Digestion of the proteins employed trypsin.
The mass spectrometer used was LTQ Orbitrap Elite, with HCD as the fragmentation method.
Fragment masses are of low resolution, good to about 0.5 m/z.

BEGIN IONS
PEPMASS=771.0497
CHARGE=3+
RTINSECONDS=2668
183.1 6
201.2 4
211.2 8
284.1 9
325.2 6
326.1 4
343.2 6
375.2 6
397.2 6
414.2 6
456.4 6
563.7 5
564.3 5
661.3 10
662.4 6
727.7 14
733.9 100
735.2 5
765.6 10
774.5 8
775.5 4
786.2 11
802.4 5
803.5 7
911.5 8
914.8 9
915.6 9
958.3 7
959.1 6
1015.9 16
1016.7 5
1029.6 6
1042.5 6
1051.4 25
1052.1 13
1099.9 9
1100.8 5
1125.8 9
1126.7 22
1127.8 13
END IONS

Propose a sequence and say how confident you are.
IPADSGTVTAEVMQHLGNDTVR
Estimated confidence: high
Other contenders: none in contention

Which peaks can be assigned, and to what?
375.2 y3 | 661.3 y6 | 774.5 y7 | 911.5 y8 | 786.2 y14++ | 914.8 y17++ | 958.3 y18++ | 1015.9 y19++ | 1051.4 y20++ | 1099.9 y21++ | 733.9 y21+++ | 211.2 b2 | 397.2 b4 | 1042.5 b11 | 183.1 a2 | 727.7 y21-H2O+++ or y21-NH3+++ | 662.4 y6 M+1 | 775.5 y7 M+1

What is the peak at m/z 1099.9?
The signal at m/z 1099.9 is annotated y21++: the last 21 residues (PADSGTVTAEVMQHLGNDTVR), charge 2+.

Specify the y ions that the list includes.
y3, y6, y7, y8, y14, y17, y18, y19, y20 and y21.

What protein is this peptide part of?
ATP synthase subunit beta (atpD, B8I579, Ruminiclostridium cellulolyticum), residues 34 to 55.